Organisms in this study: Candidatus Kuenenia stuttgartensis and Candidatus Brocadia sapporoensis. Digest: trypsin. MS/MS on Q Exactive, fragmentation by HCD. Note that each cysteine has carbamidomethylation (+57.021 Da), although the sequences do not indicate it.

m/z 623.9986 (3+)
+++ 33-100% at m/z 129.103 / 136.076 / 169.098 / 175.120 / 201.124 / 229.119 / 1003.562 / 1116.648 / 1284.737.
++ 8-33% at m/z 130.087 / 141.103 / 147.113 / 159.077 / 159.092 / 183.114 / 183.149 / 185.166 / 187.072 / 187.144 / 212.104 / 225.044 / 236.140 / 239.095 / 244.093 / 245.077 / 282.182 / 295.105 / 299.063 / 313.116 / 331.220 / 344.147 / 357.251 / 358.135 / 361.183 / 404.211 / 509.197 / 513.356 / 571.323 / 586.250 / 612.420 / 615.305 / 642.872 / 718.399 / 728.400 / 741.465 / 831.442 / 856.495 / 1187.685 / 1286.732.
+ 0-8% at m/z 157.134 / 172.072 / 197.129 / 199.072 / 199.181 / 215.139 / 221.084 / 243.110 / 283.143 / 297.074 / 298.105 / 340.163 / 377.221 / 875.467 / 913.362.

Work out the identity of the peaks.
147.113 y1
357.251 y3
513.356 y4
612.420 y5
741.465 y6
856.495 y7
1003.562 y8
1116.648 y9
1187.685 y10
1284.737 y11
642.872 y11++
728.400 y13++
229.119 b2
344.147 b3
586.250 b6
129.103 y1-H2O
130.087 y1-NH3
201.124 a2
141.103 internal PA-CO
159.077 internal DA-CO
169.098 internal PA
172.072 internal GN
187.072 internal DA
212.104 internal NP
243.110 internal AGN
244.093 internal DAG
245.077 internal ED
282.182 internal PAL
283.143 internal NPA
340.163 internal AGNP
358.135 internal DAGN

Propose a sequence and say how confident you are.
- VEDAGNPALFDEVRPIK (prob. 0.99)